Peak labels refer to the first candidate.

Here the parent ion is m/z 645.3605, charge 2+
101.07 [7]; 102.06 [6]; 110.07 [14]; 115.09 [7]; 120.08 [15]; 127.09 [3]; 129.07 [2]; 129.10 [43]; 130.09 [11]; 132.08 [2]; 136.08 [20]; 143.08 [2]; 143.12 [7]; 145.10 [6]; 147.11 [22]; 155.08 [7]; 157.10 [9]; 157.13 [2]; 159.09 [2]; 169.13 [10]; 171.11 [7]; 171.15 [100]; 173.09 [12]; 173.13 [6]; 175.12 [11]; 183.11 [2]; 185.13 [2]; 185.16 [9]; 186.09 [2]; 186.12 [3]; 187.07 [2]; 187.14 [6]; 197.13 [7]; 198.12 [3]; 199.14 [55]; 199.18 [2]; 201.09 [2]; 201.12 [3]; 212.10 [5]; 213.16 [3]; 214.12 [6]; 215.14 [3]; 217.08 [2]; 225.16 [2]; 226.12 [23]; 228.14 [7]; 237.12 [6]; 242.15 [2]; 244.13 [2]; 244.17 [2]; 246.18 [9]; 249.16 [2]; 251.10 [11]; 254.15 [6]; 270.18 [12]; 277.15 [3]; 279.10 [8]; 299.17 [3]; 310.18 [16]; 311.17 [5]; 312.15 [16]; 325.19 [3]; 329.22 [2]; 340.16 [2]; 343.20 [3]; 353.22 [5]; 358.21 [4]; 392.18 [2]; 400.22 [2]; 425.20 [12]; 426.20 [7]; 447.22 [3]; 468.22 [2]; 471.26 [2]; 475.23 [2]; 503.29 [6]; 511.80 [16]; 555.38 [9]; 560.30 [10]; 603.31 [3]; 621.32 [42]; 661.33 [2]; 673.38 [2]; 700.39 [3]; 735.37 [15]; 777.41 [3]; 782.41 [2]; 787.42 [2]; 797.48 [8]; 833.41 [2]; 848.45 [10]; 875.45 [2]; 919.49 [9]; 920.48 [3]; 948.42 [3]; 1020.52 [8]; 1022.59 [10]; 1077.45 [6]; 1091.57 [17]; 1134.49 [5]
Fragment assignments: y1 at 147.11, y2 at 310.18, y3 at 425.20, y5 at 621.32, y6 at 735.37, y7 at 848.45, y8 at 919.49, y10 at 1091.57, b2 at 199.14, b3 at 270.18, y1-18 at 129.10, y1-17 at 130.09, y5-18 at 603.31, b4-18 at 353.22, a2 at 171.15, internal VA-28 at 143.12, internal AT-28 at 145.10, internal AT-18 at 155.08, internal AL-28 at 157.13, internal PV-28 at 169.13, internal VA at 171.11, internal AT at 173.09, internal AL at 185.13, internal PV at 197.13, internal NP at 212.10, internal ATA-18 at 226.12, internal LN at 228.14, internal ATA at 244.13, internal DY-28 at 251.10, internal DY at 279.10, internal ALN at 299.17, internal PVD at 312.15, internal LNP at 325.19, internal TALN at 400.22, internal NPVD at 426.20, Y immonium at 136.08
What it could be:
#1 VVATALNPVDYK: firm, 99%
Mods: none
Elemental formula: C59H96N14O18
Monoisotopic mass: 1288.7027 Da
Explained intensity: 65%
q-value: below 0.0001
From protein: Enoyl reductase (ER) domain-containing protein (LOC100791274, I1N5R5)
Residues whose order the peaks leave open: P8-V9

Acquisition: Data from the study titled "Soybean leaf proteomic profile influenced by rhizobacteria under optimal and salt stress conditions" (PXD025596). The material is from Glycine max. Conditions of this sample: material: leaf; setting: growth chamber, vermiculite; time: 28 days after planting. The digesting enzyme was trypsin. The data come from Q Exactive HF.